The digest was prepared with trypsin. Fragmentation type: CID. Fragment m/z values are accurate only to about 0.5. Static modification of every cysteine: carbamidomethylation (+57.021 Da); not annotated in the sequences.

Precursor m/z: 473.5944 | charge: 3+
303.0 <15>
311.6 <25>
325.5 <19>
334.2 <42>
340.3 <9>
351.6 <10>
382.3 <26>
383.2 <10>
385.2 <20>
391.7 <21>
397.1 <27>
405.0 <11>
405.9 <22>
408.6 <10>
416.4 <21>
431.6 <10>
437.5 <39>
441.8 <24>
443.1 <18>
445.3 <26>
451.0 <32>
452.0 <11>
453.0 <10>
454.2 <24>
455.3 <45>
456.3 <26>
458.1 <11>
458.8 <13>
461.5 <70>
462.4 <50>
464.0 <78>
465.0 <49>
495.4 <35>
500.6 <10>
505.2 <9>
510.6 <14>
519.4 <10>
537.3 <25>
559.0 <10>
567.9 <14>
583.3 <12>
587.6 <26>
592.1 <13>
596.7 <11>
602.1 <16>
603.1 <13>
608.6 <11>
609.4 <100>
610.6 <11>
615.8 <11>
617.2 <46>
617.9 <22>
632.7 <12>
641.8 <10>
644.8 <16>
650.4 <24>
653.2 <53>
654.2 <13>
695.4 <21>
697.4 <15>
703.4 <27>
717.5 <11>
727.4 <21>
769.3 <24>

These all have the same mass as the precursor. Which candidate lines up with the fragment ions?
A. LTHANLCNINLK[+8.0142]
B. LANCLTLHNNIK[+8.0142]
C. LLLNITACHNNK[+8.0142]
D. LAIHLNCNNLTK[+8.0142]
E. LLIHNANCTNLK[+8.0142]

Answer: A (LTHANLCNINLK[+8.0142]). b and y ions with a match: 15 for A, 7 for B, 7 for C, 3 for D and 6 for E.

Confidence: confident, 99%
Peak labels:
mz,ion
334.2,b3-H2O
382.3,y3
385.2,y6++
405.9,b7++
441.8,y7++
495.4,y4
519.4,b9++ or b5-H2O
537.3,b5
609.4,y5
610.6,y5 iso1
650.4,b6
653.2,y11++